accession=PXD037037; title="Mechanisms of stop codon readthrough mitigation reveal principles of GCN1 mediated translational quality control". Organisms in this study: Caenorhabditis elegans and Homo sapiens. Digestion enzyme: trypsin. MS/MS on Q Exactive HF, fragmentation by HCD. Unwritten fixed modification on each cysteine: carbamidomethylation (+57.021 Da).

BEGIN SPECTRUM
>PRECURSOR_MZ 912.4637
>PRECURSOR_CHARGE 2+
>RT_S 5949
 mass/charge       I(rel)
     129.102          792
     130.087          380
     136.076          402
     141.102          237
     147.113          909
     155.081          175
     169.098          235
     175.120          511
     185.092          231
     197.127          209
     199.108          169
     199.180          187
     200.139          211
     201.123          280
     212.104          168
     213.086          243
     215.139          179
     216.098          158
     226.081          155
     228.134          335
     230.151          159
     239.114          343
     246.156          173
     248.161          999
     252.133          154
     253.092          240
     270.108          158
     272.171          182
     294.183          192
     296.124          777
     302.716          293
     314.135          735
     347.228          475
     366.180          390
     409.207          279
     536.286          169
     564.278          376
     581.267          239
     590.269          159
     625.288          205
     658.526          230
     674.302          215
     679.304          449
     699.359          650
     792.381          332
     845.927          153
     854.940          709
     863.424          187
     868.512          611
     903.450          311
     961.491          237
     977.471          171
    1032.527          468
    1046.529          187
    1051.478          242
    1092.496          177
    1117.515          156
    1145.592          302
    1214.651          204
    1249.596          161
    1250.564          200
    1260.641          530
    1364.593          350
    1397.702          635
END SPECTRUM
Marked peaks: 129.102 (y(1)-18), 130.087 (y(1)-17), 147.113 (y(1)), 185.092 (a(2)), 197.127 (int TI-18), 199.108 (int PT), 200.139 (int NI-28), 201.123 (int VT), 213.086 (b(2)), 215.139 (int TI), 228.134 (int NI), 230.151 (y(2)-18), 248.161 (y(2)), 253.092 (int HD), 296.124 (b(3)-18), 314.135 (b(3)), 347.228 (y(3)), 366.180 (int IHD), 409.207 (b(4)-18), 536.286 (a(5)), 564.278 (b(5)), 581.267 (b(11)-18^2+), 590.269 (b(11)^2+), 674.302 (b(13)-17^2+), 679.304 (b(6)), 699.359 (y(13)^2+), 792.381 (b(7)), 854.940 (y(16)^2+), 863.424 (b(8)), 903.450 (p-18^2+), 961.491 (y(9)), 977.471 (b(9)), 1032.527 (y(10)), 1092.496 (b(10)), 1250.564 (b(12)), 1260.641 (y(12)), 1364.593 (b(13)), 1397.702 (y(13))
Putative peptide: DPTIHDIANDSANIVTK
Confidence: confident, 99%
PTMs: none
Chemical formula: C77H126N22O29
Mass error: +3.7 ppm
Share of listed intensity explained: 70%
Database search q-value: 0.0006
Termini: one end was not made by the enzyme
Order taken from the database: none